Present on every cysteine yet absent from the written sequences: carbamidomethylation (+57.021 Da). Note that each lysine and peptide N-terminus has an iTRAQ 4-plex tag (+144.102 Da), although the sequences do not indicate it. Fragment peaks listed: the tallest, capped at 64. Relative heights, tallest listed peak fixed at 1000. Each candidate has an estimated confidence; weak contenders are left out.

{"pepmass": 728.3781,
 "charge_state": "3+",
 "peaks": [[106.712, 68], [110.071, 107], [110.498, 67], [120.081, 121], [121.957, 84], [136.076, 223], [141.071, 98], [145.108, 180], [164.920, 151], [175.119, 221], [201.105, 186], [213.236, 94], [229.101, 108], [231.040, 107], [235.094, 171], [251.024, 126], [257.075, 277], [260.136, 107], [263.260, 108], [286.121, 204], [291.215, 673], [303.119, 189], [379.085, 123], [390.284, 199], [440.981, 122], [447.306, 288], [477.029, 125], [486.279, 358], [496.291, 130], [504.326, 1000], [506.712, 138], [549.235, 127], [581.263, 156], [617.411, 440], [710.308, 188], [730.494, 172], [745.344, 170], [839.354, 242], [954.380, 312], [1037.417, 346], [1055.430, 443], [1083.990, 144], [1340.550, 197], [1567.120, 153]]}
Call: SYEGEEDTPMGLLLGGVK
How sure: 0.99
Theoretical neutral mass: 2182.1071 Da | Mass error: +2.4 ppm | Intensity explained: 60% | Cleavages seen: 12 of 17 | Precursor neutral mass: 2182.112 Da
Peak labels:
mz,ion
136.076,Imm-Y
145.108,whole tag
201.105,internal PM-CO
229.101,internal PM
286.121,internal PMG
291.215,y_1
390.284,y_2
447.306,y_3
504.326,y_4
581.263,b_4
617.411,y_5
710.308,b_5
730.494,y_6
839.354,b_6
954.380,b_7
1037.417,b_8-H2O
1055.430,b_8
1340.550,b_11

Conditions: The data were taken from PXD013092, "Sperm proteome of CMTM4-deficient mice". In terms of species, the sample is from Mus musculus. Digestion: trypsin. Measurements were performed with Q Exactive as the instrument.